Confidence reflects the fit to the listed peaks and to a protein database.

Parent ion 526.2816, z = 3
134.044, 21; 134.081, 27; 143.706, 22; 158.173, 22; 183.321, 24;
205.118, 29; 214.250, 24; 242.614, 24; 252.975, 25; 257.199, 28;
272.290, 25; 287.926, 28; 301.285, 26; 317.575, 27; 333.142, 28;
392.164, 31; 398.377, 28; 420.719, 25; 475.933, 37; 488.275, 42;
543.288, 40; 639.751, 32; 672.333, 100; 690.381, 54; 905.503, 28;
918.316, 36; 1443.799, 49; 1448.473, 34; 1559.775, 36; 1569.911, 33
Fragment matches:
- 134.04: y1+
- 690.38: y6+
- 905.50: y8+
- 543.29: b5+
- 672.33: b6+
- 1443.80: b13+
Top candidate: LRDSAESKGDKKKD (0.90)
Modifications: none
Calculated monoisotopic mass: 1575.8216 Da
Matched intensity: 30%
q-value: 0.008
Source protein: Endoplasmic reticulum transmembrane protein (4D656, G5EBI0)
Organism: Caenorhabditis elegans

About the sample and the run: The sample comes from Caenorhabditis elegans. Conditions of this sample: strain: syp-4::ha(ie29); gfp::cosa-1(meIs8); genotype: HA-tagged SYP-4, GFP-tagged COSA-1; material: meiotic nuclei from germline; time: young adult (48 hours after L1); medium: peptone-enriched nematode growth medium with E. coli OP50; treatment: bait: anti-HA antibody (SYP-4::HA); extract: anti-HA immunoprecipitation, in-gel digestion. The protease here was chymotrypsin.